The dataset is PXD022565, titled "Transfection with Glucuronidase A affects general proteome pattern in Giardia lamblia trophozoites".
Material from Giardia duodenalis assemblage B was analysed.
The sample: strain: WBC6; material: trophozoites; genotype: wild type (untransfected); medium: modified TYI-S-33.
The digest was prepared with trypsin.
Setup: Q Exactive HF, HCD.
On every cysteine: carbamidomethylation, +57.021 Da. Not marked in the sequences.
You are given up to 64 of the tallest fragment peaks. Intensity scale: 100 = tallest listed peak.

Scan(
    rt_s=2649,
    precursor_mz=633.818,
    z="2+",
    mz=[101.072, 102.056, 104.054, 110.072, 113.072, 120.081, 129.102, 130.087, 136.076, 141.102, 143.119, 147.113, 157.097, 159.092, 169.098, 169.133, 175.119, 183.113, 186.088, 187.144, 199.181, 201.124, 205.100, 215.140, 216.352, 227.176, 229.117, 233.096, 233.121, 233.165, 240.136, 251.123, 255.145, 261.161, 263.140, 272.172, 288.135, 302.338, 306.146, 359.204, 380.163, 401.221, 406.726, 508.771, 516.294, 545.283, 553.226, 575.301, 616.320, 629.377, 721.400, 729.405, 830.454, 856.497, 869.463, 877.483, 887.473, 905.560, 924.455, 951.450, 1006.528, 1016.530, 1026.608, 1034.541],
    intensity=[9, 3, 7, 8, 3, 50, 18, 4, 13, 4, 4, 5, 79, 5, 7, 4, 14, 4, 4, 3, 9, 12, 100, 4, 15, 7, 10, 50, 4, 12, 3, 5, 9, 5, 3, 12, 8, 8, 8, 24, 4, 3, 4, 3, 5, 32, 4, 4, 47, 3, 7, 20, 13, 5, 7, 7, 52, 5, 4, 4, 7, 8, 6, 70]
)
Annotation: {"M immonium": 104.054, "F immonium": 120.081, "W immonium": 159.092, "y1": 175.119, "internal-TL-CO": 187.144, "a2": 205.100, "internal-TL": 215.140, "b2": 233.096, "y2-NH3": 255.145, "y2": 272.172, "internal-FGT-H2O": 288.135, "internal-FGT": 306.146, "y3": 359.204, "b3": 380.163, "y7-H2O++": 406.726, "y9-H2O++": 508.771, "y4": 545.283, "y5": 616.320, "y6": 729.405, "y7": 830.454, "y8-H2O": 869.463, "y8": 887.473, "y9-H2O": 1016.530, "y9": 1034.541}
Proposed peptide: TMFGTLAWSPR
Confidence in the match: very high, 99%
Also possible: none
PTMs: none
Chemical formula: C58H87N15O15S
Explained intensity: 63%
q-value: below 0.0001
Protein: Methionine aminopeptidase 2 (QR46_0158, A0A132P0H6)
Protein positions: 373-383
Protein's organism: Giardia duodenalis
Neutral mass: 1265.621 Da
Residues whose order the peaks leave open: T1-M2